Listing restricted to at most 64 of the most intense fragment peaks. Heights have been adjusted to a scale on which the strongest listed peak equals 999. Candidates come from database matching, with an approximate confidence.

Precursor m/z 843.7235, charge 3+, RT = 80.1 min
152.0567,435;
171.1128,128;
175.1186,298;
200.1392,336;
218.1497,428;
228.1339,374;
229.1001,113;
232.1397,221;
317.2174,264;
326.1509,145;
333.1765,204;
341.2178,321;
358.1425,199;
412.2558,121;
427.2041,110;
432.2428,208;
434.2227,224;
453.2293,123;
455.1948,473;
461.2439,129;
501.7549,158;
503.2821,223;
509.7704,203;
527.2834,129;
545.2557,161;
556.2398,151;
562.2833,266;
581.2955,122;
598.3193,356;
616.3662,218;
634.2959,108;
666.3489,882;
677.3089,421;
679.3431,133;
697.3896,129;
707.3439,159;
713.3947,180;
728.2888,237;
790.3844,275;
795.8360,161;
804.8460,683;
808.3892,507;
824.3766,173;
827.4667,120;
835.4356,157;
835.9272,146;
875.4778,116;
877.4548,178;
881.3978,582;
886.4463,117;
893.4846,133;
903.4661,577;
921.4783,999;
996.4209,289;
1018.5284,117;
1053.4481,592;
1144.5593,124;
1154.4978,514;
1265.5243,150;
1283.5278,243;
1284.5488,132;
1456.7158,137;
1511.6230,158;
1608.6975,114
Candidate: LGVENGHTLPPMETGDGFDQTDAK
Confidence: 99%
PTMs: none
Chemical formula: C107H165N29O40S
Calculated mass: 2528.1489 Da
Matched intensity: 60%
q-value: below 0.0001
Species: Ruegeria pomeroyi
Measured neutral mass: 2528.149 Da
Order not shown by the fragments: L1-G2, V3-H7, P11-M12, A23-K24
Matched peaks:
b2 171.1128
y2-H2O 200.1392
y2 218.1497
internal PM 229.1001
internal PPM 326.1509
y3 333.1765
internal PME 358.1425
y4 434.2227
internal PPME 455.1948
b9++ 461.2439
b10++ 509.7704
y5-NH3 545.2557
internal PPMET 556.2398
y5 562.2833
y6 677.3089
b7 707.3439
b8-H2O 790.3844
y15-H2O++ 795.8360
y15++ 804.8460
b8 808.3892
y7 824.3766
y8 881.3978
a9 893.4846
b9-H2O 903.4661
b9 921.4783
y9 996.4209
b10 1018.5284
y10 1053.4481
y11 1154.4978
y12-H2O 1265.5243
y12 1283.5278
y14 1511.6230
y15 1608.6975

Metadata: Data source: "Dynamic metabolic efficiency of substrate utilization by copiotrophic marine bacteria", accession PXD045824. Species listed for the study: Alteromonas macleodii and Ruegeria pomeroyi DSS-3. Experimental condition: strain: DSS-3; material: cells; medium: glucose + acetate. The proteins were cleaved with trypsin. Mass spectrometer: Orbitrap Fusion.